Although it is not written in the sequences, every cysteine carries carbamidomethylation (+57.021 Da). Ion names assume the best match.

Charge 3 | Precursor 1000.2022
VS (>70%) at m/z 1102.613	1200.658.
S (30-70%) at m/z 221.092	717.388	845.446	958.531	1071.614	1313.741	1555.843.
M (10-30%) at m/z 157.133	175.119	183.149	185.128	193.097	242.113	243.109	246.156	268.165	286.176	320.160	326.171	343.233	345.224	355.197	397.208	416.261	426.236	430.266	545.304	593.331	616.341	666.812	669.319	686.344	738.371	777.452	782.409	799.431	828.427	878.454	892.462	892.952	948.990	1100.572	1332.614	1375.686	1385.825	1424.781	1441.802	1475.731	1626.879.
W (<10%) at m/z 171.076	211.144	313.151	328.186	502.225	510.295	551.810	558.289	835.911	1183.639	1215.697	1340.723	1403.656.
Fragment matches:
- 193.097: a2
- 221.092: b2
- 268.165: internal PIG
- 320.160: b3
- 326.171: internal PID
- 343.233: y3
- 397.208: internal DAPI
- 430.266: y4
- 510.295: internal PIDAI
- 551.810: y10(2+)
- 593.331: y5
- 666.812: b12(2+)
- 777.452: y7
- 835.911: b16(2+)
- 948.990: b18(2+)
- 1102.613: y10
- 1215.697: y11
- 1332.614: b12
- 1403.656: b13
Top candidate: GYVSADKNRPEDAPIGLIPIDAIYSPVK
Confidence: good, 90%
PTMs: none; Theoretical neutral mass: 2997.5811 Da; Matched intensity: 27%; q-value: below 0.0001
Probably mixed in: AITSANQLELLQTAEAVAR/2 at m/z 1000.04, with y1 175.119, b2 185.128, y2 246.156, b3 286.176, y3 345.224, y4 416.261, y5 545.304, b6 558.289, y6 616.341, b7 686.344, y7 717.388, b8 799.431, y8 845.446, y9 958.531, y10 1071.614, y11 1200.658, y12 1313.741, y13 1441.802, y14 1555.843, y15 1626.879

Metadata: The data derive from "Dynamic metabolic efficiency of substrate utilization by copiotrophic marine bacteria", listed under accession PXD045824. The study covers Alteromonas macleodii and Ruegeria pomeroyi DSS-3. For digestion, trypsin was used. Measured on Orbitrap Fusion.